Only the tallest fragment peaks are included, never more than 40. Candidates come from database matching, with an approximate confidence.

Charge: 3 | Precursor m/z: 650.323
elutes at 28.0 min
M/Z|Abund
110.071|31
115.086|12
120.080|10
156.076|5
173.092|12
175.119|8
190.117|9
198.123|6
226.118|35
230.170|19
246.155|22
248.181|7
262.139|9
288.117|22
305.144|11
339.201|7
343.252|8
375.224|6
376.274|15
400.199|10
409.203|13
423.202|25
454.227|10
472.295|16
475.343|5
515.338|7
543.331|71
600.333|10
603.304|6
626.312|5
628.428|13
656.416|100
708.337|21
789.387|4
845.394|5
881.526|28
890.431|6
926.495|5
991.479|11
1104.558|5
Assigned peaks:
mz,ion
175.12,y1 +R
246.16,y2 +A
603.30,y5 +LED
789.39,y6 +W
890.43,y7 +T
991.48,y8 +T
1104.56,y9 +L
708.34,b4
845.39,b5 +H
423.20,b5++
110.07,immonium H
120.08,immonium F
230.17,intact tag
Top hit: (+229.16)-DTFN(+0.98)HLTTWLEDAR, 95%
Mods: a TMT 6/10/11-plex tag on the N-terminus and deamidation on N4; Theoretical neutral mass: 1947.9529 Da; Cleavages seen: 8 of 13; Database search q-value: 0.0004; Protein's organism: Gallus gallus; Residues the ladder does not order: D1-N4, L10-D12

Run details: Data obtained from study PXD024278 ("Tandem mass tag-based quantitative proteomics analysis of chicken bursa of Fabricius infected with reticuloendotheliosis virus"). Sample species: Gallus gallus. Bursa ground in liquid nitrogen, TCA/acetone precipitation, SDS lysis, trypsin digestion, TMT labelling and pooling, high-pH reversed-phase fractionation into 6 fractions; nanoLC (EASY-nLC 1000) Q Exactive Plus DDA. Sample details: strain: specific-pathogen-free chicken; material: bursa of Fabricius; fraction: 5. Protein digestion was performed with trypsin. Tandem mass spectra were obtained on Q Exactive Plus by means of HCD fragmentation.